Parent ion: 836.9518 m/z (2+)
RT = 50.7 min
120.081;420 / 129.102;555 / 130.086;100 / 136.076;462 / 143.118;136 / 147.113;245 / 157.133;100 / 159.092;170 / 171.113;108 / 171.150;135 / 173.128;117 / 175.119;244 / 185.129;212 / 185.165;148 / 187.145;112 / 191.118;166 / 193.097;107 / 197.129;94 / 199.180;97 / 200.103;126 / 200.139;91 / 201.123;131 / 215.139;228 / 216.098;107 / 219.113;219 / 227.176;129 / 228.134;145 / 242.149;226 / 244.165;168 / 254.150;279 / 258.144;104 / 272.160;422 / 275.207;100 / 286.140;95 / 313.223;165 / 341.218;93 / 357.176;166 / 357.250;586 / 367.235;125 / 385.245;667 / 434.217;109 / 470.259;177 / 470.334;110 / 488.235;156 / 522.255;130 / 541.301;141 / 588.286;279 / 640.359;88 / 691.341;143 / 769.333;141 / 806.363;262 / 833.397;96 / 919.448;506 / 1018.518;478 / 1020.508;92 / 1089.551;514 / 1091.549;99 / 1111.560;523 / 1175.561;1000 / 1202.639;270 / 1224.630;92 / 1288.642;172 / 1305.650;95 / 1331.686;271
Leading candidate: IAGVELAVIDENTTAR at M+1 (prob. 90%)
Monoisotopic mass: 1670.8839 Da
Bond coverage: 10 of 15
Neutral mass: 1671.889 Da (M+1 peak)
Residues the ladder does not order: I1-A2, E11-A15
Peak annotations: y10 (1089.551) | y8 (919.448) | y9 (1018.518) | y12 (1331.686) | y11 (1202.639) | y7 (806.363) | y1 (175.119) | b3 (242.149) | b2 (185.129) | b5 (470.259) | internal AGVE (357.176) | a4 (313.223) | internal AGV (228.134) | y6 (691.341) | a2 (157.133) | internal GVE (286.140) | b4 (341.218)

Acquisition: Peptides were produced with trypsin as the protease.